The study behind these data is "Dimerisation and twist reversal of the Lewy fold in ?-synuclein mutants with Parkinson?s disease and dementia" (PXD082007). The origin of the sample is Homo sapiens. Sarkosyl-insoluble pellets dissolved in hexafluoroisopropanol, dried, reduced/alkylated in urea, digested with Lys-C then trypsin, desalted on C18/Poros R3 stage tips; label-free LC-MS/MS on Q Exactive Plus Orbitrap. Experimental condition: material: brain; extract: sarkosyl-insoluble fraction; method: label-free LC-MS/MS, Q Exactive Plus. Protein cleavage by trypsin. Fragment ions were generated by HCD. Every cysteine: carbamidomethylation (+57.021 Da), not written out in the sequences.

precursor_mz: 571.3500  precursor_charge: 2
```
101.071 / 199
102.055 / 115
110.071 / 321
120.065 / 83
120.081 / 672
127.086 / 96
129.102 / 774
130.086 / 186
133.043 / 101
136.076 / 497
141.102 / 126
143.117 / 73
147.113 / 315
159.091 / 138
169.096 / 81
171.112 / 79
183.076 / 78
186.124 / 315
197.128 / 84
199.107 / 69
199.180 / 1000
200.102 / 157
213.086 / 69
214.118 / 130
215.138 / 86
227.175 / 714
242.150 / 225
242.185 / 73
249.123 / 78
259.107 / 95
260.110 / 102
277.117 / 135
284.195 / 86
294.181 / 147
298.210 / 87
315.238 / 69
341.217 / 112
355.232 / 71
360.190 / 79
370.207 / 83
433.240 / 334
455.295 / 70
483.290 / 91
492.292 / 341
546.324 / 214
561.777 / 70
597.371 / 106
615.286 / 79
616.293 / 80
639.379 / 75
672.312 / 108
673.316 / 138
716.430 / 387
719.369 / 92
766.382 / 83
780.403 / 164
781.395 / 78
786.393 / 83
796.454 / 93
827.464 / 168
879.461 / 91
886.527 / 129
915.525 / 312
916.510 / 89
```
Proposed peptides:
1. LLAQGLIKGQT: 99%
Formula: C51H92N14O15
Mass error: -1.1 ppm
Matched intensity: 34%
Backbone bonds with an ion: 7 of 10
Termini: one end was not made by the enzyme
Peak assignments:
- immonium Q, 101.071
- y1-H2O, 102.055
- y1, 120.065
- a2, 199.180
- b2, 227.175
- GLI internal, 284.195
- b3, 298.210
- LAQG internal, 370.207
- y4, 433.240
- a5, 455.295
- b5, 483.290
- y5, 546.324
- y7, 716.430
- y8-NH3, 827.464
- y9, 915.525